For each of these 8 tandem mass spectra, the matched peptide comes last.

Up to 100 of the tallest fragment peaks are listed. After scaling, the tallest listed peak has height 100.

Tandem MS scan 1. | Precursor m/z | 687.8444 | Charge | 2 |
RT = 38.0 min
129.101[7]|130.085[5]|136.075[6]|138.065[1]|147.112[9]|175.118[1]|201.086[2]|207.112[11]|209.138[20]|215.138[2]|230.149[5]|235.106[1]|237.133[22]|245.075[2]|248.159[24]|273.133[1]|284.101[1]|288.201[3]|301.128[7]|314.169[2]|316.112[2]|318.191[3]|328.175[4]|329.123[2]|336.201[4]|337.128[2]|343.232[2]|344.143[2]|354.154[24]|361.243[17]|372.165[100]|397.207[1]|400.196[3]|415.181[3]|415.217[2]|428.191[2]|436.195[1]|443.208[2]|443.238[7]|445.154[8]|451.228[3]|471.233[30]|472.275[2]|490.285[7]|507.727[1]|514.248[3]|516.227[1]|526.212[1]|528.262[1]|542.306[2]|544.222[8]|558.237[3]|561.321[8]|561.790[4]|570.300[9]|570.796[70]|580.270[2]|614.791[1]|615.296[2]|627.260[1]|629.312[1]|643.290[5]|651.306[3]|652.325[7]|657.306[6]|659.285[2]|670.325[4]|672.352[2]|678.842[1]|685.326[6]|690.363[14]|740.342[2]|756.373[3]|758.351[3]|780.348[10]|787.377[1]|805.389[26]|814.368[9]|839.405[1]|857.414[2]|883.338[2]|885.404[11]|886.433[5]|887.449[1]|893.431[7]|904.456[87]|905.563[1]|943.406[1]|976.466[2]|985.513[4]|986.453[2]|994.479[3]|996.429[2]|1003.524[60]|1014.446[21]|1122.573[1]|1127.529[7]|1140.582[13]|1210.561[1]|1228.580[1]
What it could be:
1. AYHVVDEAELTK (confidence 99%)
Molecular formula: C61H95N15O21 | Mass error: -6.1 ppm | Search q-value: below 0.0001
Fragment matches: [(372.165, "b3"), (904.456, "y8"), (570.796, "y10^2"), (1003.524, "y9"), (471.233, "b4"), (805.389, "y7"), (354.154, "b3-18"), (248.159, "y2"), (237.133, "int HV"), (1014.446, "b9"), (209.138, "int HV-28"), (361.243, "y3"), (690.363, "y6"), (1140.582, "y10"), (885.404, "b8"), (207.112, "a2"), (147.112, "y1"), (570.300, "b5"), (814.368, "b7"), (445.154, "int DEAE"), (561.321, "y5"), (129.101, "y1-18"), (301.128, "int YH"), (443.238, "a4"), (490.285, "y4"), (652.325, "y11^2"), (1127.529, "b10"), (136.075, "imm. Y"), (685.326, "b6"), (230.149, "y2-18"), (130.085, "y1-17"), (561.790, "y10-18^2"), (985.513, "y9-18"), (336.201, "int HVV"), (451.228, "int HVVD"), (400.196, "int YHV"), (415.181, "int VDEA"), (857.414, "a8"), (316.112, "int DEA"), (672.352, "y6-18"), (201.086, "int EA"), (415.217, "int AELT"), (245.075, "int DE"), (996.429, "b9-18"), (443.208, "b8^2"), (314.169, "int VVD"), (472.275, "y4-18"), (215.138, "int LT"), (986.453, "a9"), (542.306, "a5"), (615.296, "b11^2 M+1"), (344.143, "int VDE"), (343.232, "y3-18"), (273.133, "int YH-28"), (787.377, "y7-18"), (235.106, "b2"), (1210.561, "b11-18"), (1228.580, "b11"), (507.727, "b9^2"), (614.791, "b11^2"), (678.842, "precursor-18^2"), (1122.573, "y10-18")]

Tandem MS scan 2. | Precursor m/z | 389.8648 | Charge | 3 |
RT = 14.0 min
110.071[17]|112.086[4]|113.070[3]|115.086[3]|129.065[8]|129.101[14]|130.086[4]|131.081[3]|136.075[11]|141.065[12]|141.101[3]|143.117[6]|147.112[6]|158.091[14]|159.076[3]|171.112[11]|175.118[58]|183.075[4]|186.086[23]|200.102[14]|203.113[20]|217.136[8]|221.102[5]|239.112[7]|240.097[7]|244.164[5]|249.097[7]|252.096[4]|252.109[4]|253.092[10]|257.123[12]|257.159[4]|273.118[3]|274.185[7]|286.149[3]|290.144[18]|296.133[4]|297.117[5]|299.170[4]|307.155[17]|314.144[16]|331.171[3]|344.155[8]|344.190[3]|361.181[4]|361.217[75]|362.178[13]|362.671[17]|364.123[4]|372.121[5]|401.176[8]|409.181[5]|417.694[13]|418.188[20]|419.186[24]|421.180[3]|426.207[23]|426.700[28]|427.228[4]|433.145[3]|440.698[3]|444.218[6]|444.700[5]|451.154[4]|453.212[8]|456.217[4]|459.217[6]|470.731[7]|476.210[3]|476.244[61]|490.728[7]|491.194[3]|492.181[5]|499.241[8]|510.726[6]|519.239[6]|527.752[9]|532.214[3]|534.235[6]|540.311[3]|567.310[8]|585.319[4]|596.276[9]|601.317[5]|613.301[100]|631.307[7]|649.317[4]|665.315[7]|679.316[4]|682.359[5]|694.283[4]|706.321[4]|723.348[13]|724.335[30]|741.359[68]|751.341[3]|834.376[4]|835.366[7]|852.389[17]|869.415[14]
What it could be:
1. LGGAQQHDSVR (confidence 99%)
Molecular formula: C47H78N18O17 | Mass error: -5.7 ppm | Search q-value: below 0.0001
Fragment matches: [(613.301, "y5"), (361.217, "y3"), (741.359, "y6"), (476.244, "y4"), (175.118, "y1"), (724.335, "y6-17"), (426.700, "y7-17^2"), (186.086, "int GGA"), (426.207, "y7-18^2"), (110.071, "imm. H"), (362.671, "y6-17^2"), (852.389, "y7-17"), (307.155, "y5^2"), (314.144, "int GGAQ"), (200.102, "int AQ"), (869.415, "y7"), (158.091, "y1-17"), (723.348, "y6-18"), (362.178, "y6-18^2"), (257.123, "int QQ"), (171.112, "b2"), (253.092, "int HD"), (596.276, "y5-17"), (527.752, "y10^2"), (499.241, "y9^2"), (129.065, "int GA"), (490.728, "y9-17^2"), (470.731, "y8^2"), (274.185, "y2"), (519.239, "y10-17^2"), (143.117, "a2"), (459.217, "y4-17"), (299.170, "b4"), (112.086, "imm. R-17"), (427.228, "b5"), (257.159, "y2-17"), (344.190, "y3-17")]

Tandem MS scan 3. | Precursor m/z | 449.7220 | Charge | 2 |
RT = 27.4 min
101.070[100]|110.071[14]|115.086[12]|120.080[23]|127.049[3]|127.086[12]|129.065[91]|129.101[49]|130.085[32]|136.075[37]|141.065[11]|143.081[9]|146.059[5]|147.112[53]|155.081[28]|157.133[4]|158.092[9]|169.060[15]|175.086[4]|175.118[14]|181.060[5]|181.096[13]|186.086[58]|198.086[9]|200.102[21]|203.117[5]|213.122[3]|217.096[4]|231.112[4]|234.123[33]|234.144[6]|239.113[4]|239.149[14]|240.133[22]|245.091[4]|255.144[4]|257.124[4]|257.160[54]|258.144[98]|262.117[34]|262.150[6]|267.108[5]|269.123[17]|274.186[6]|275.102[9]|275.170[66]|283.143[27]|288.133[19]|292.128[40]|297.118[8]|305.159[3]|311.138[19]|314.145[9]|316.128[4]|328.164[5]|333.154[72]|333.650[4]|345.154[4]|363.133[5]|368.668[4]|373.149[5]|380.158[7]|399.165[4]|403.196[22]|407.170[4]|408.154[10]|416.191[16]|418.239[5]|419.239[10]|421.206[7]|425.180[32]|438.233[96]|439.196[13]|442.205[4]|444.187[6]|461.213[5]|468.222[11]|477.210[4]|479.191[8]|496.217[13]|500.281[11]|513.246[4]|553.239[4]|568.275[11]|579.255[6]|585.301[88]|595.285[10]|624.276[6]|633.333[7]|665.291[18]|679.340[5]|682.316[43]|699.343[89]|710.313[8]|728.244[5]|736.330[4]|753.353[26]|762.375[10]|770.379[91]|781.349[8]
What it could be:
1. GAANFYQK (confidence 99%)
Molecular formula: C41H59N11O12 | Mass error: -5.6 ppm | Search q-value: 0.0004
Fragment matches: [(101.070, "a2"), (258.144, "y2-17"), (438.233, "y3"), (129.065, "b2"), (770.379, "y6"), (699.343, "y5"), (585.301, "y4"), (333.154, "int ANF"), (275.170, "y2"), (186.086, "int AN"), (257.160, "y2-18"), (147.112, "y1"), (129.101, "y1-18"), (682.316, "y5-17"), (292.128, "int YQ"), (136.075, "imm. Y"), (262.117, "int NF"), (234.123, "int NF-28"), (425.180, "int NFY"), (130.085, "y1-17"), (283.143, "int FY-28"), (753.353, "y6-17"), (120.080, "imm. F"), (200.102, "b3"), (311.138, "int FY"), (496.217, "int ANFY"), (439.196, "int FYQ"), (115.086, "int AA-28"), (568.275, "y4-17"), (314.145, "b4"), (143.081, "int AA"), (158.092, "int AN-28"), (297.118, "b4-17"), (444.187, "b5-17"), (624.276, "b6"), (461.213, "b5"), (553.239, "int NFYQ"), (257.124, "int AAN")]

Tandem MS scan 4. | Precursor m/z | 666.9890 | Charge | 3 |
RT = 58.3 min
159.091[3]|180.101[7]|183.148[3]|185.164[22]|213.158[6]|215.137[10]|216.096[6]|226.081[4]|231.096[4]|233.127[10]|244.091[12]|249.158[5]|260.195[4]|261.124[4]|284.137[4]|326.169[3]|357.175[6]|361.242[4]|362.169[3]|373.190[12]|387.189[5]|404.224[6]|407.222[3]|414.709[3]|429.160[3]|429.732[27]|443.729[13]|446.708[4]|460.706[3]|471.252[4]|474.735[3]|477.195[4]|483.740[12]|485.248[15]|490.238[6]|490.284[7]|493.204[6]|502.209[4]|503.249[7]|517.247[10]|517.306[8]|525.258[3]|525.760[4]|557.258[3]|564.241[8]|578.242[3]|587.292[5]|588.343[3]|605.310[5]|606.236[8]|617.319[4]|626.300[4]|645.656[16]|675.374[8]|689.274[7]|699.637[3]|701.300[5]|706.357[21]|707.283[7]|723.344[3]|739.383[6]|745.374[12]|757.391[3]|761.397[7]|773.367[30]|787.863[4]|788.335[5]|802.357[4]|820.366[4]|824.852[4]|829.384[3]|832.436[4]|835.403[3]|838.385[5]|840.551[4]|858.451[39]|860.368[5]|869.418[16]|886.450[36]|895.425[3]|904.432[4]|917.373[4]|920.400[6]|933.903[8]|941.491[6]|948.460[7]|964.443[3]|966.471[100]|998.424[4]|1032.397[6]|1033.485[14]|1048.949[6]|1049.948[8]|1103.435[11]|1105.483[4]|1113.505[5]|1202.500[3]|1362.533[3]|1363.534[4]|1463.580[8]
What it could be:
1. FGREPWLM[+15.9949]PYTDETLK (confidence 99%)
Molecular formula: C92H135N21O27S | Mass error: -5.3 ppm | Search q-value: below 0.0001
Fragment matches: [(966.471, "y8"), (886.450, "b7"), (773.367, "b6"), (706.357, "y6"), (645.656, "precursor-64^3"), (869.418, "y7"), (1033.485, "b8"), (443.729, "b7^2"), (745.374, "a6"), (483.740, "y8^2"), (517.247, "b8^2"), (606.236, "int PYTDE"), (490.284, "y4"), (707.283, "int PYTDET"), (948.460, "y8-18"), (490.238, "b4"), (387.189, "b6^2"), (1113.505, "y9"), (587.292, "b5"), (605.310, "y5"), (361.242, "y3"), (477.195, "int PYTD"), (525.760, "y9-64^2 M+1"), (260.195, "y2"), (159.091, "imm. W"), (557.258, "y9^2"), (525.258, "y9-64^2"), (474.735, "y8-18^2"), (362.169, "int PYT")]

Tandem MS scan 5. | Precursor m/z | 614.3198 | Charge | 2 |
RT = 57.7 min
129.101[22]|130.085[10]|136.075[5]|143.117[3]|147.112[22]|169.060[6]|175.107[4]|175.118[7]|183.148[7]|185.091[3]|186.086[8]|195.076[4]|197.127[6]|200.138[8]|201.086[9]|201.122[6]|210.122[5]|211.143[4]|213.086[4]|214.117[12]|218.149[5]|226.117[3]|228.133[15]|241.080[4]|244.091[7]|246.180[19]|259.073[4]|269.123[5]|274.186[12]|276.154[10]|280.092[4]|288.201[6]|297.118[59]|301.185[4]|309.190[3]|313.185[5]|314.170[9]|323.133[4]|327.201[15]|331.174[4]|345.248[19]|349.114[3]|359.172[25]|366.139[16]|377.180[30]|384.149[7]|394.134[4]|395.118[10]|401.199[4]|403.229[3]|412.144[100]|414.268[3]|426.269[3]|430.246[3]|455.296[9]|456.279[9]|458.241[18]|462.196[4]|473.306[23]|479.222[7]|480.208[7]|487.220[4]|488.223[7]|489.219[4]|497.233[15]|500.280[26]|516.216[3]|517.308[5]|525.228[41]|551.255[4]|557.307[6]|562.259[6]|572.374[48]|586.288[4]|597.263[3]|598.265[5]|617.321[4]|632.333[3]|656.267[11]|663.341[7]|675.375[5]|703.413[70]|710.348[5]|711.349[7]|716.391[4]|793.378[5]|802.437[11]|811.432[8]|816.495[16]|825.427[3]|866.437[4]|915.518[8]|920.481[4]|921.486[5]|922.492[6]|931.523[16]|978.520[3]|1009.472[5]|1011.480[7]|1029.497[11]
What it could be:
1. [-17.0265]-QGQDLMVQVVK (confidence 99%)
Molecular formula: C53H90N14O17S | Mass error: -6.4 ppm | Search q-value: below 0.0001
Fragment matches: [(412.144, "b4"), (703.413, "y6"), (297.118, "b3"), (572.374, "y5"), (525.228, "b5"), (359.172, "int MVQ"), (473.306, "y4"), (129.101, "y1-18"), (147.112, "y1"), (345.248, "y3"), (246.180, "y2"), (458.241, "int MVQV"), (931.523, "y8"), (816.495, "y7"), (327.201, "int VQV"), (497.233, "a5"), (228.133, "int VQ"), (656.267, "b6"), (130.085, "y1-17"), (395.118, "b4-17"), (455.296, "y4-18"), (456.279, "y4-17"), (200.138, "int VQ-28"), (186.086, "int GQ"), (244.091, "int QD"), (384.149, "a4"), (169.060, "b2"), (269.123, "a3"), (394.134, "b4-18"), (280.092, "b3-17"), (426.269, "int VQVV")]

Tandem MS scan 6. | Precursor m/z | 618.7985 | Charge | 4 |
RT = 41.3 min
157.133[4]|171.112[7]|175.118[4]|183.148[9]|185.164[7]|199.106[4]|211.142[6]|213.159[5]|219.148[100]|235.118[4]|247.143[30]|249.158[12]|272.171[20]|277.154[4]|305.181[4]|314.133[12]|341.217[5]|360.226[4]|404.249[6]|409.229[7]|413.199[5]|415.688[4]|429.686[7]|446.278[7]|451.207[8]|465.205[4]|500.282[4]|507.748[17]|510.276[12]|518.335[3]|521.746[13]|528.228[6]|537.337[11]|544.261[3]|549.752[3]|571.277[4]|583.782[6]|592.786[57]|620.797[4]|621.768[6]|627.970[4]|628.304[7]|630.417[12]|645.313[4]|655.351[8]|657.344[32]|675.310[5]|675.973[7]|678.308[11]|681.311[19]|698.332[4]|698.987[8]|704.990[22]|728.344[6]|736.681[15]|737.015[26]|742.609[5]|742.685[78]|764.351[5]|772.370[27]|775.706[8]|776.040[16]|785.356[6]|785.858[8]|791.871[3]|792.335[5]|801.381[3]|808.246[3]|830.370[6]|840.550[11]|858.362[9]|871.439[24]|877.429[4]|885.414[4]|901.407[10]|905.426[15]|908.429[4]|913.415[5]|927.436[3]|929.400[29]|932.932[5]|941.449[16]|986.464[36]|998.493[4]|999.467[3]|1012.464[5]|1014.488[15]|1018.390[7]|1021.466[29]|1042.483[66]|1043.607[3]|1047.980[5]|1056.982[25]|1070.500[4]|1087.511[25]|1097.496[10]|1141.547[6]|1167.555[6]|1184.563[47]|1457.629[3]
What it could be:
1. FVIAC[+57.0215]GSRPYHPTDVDFTHPR (confidence 99%)
Molecular formula: C111H162N32O31S | Mass error: -6.3 ppm | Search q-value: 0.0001
Fragment matches: [(219.148, "a2"), (742.685, "y19^3"), (592.786, "y10^2"), (1184.563, "y10"), (986.464, "y8"), (657.344, "y5"), (247.143, "b2"), (1021.466, "y17^2"), (772.370, "y6"), (1056.982, "y18^2"), (1087.511, "y9"), (871.439, "y7"), (704.990, "y18^3"), (272.171, "y2"), (681.311, "y17^3"), (941.449, "y16^2"), (776.040, "y20^3 M+1"), (510.276, "y4"), (314.133, "int PTD"), (775.706, "y20^3"), (171.112, "int PT-28"), (409.229, "y3"), (628.304, "y16^3 M+1"), (185.164, "int VI-28"), (528.228, "int PTDVD"), (583.782, "y10-18^2"), (1012.464, "y17-18^2"), (213.159, "int VI"), (932.932, "y16-17^2"), (1047.980, "y18-18^2"), (413.199, "int PTDV"), (175.118, "y1"), (199.106, "int PT"), (627.970, "y16^3"), (908.429, "b16^2"), (235.118, "int HP"), (360.226, "b3"), (801.381, "b14^2"), (544.261, "y9^2")]

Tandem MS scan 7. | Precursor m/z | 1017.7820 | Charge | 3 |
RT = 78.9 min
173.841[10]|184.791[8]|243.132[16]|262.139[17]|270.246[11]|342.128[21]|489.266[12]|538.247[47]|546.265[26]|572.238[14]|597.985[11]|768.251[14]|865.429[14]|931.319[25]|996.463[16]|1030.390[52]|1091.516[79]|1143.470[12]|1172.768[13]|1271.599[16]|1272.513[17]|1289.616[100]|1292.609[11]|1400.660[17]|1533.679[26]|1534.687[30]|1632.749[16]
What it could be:
1. TSGC[+57.0215]SGM[+15.9949]AYVLEFVDEPTPEDIVFEDK (confidence 90%)
Molecular formula: C133H199N29O49S2 | Mass error: -5.6 ppm | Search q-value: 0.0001
Fragment matches: [(1289.616, "y11"), (1091.516, "y9"), (1030.390, "b10"), (538.247, "y4"), (1534.687, "y13 M+1"), (1533.679, "y13"), (546.265, "y9^2"), (931.319, "b9"), (342.128, "int DEP"), (262.139, "y2"), (1272.513, "b12"), (1271.599, "y11-18"), (1632.749, "y14"), (243.132, "int LE"), (865.429, "y7"), (1143.470, "b11"), (489.266, "int VLEF")]

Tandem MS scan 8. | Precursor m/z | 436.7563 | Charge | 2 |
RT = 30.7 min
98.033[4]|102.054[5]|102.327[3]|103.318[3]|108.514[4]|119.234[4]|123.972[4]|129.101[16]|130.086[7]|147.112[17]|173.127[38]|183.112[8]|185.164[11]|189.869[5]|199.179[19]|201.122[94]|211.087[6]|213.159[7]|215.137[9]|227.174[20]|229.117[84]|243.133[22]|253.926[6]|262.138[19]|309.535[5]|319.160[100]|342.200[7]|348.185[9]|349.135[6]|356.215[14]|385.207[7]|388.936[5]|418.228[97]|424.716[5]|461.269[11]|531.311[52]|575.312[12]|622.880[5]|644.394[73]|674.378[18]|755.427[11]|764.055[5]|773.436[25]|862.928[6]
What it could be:
1. VEIIVGDK (confidence 99%)
Molecular formula: C39H69N9O13 | Mass error: -3.9 ppm | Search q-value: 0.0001
Fragment matches: [(319.160, "y3"), (418.228, "y4"), (201.122, "a2"), (229.117, "b2"), (644.394, "y6"), (531.311, "y5"), (773.436, "y7"), (243.133, "int EI"), (227.174, "int II"), (262.138, "y2"), (199.179, "int II-28"), (147.112, "y1"), (129.101, "y1-18"), (356.215, "int EII"), (185.164, "int IV-28"), (755.427, "y7-18"), (215.137, "int EI-28"), (213.159, "int IV"), (130.086, "y1-17"), (385.207, "int IVGD"), (342.200, "b3"), (102.054, "imm. E")]

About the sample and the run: enzyme=trypsin. The measurements used Orbitrap Fusion Lumos as the mass spectrometer and HCD for fragmentation.